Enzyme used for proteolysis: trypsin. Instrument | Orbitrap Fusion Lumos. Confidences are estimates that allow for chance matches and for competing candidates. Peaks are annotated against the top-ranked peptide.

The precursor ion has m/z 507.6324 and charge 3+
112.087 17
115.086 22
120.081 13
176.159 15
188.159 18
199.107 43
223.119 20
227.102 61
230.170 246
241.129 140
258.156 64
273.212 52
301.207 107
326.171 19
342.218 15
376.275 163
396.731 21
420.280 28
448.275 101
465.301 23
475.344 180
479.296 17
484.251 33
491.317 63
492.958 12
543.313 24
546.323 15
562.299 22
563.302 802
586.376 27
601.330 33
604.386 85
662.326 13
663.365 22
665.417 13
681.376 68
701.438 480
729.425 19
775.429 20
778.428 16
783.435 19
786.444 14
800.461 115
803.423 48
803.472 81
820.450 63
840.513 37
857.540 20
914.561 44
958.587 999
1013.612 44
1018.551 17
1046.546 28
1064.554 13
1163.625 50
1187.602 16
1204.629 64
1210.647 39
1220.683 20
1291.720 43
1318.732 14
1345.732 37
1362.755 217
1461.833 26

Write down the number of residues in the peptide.
Peptide length = 9 residues.

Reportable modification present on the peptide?
Yes; a TMT 6/10/11-plex tag on the N-terminus and a TMT 6/10/11-plex tag on K9.

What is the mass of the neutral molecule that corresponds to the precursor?
The expression (m/z − 1.00728) × 3 evaluates to 1519.875 Da.

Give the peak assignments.
ion	m/z
y1	376.28
y2	475.34
y3	604.39
y4	701.44
y5	857.54
y6	958.59
y8	1220.68
b1	301.21
b2	448.28
b3	563.30
b5	820.45
b7	1046.55
y3-H2O	586.38
y4-H2O++	342.22
y5-NH3	840.51
b5-NH3	803.42
a1	273.21
a2	420.28
a7	1018.55
int PE-CO	199.11
int PE	227.10
int TR	258.16
int PEV	326.17
int TRPE	484.25
imm(R-NH3)	112.09
imm(F)	120.08
intact tag	230.17

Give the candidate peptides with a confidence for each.
[TMT6plex]-AFDTRPEVK[TMT6plex], probability 99%